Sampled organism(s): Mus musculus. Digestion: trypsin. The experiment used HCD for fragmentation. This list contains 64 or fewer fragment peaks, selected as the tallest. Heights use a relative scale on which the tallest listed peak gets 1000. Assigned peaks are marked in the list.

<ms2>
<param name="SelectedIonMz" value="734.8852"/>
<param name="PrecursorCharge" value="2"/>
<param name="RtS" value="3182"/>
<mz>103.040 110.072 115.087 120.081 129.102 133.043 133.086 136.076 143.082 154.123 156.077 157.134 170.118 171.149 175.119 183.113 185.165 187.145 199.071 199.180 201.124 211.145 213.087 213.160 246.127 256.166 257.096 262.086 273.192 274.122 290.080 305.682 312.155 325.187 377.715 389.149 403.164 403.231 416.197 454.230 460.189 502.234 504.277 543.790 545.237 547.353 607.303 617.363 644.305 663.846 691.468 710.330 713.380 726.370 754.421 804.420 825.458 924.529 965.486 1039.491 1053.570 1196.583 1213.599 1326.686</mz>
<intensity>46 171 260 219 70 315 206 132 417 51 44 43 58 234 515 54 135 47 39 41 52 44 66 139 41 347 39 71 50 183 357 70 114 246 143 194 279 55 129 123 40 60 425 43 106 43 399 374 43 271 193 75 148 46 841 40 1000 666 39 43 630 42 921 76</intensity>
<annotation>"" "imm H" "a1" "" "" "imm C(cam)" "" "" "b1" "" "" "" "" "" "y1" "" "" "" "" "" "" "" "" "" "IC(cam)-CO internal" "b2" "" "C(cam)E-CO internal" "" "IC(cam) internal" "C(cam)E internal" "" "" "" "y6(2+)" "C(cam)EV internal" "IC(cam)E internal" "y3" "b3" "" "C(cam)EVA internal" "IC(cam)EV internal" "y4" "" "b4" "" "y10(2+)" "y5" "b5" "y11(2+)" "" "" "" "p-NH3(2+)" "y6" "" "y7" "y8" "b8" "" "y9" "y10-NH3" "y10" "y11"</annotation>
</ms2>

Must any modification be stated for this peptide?
Yes. Modification entry: carbamylation on the N-terminus and carbamidomethylation on C3.

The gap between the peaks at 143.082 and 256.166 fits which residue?
Gap: 113.084 | Match: leucine or isoleucine (L/I) | Residue mass: 113.084

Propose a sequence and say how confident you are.
(carb)-VIC(cam)EVAHITLDR (high, 90%)

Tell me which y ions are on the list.
y1, y3, y4, y5, y6, y7, y8, y9, y10 and y11.

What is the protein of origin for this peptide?
Tyrosine-protein phosphatase non-receptor type substrate 1 (Sirpa, P97797), residues 227 to 238; the same sequence is also encoded elsewhere (other genes: 1).

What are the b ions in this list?
b1, b2, b3, b4, b5 and b8.

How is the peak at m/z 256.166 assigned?
Peak at m/z 256.166, assigned b2: the first 2 residues (VI), charge 1+.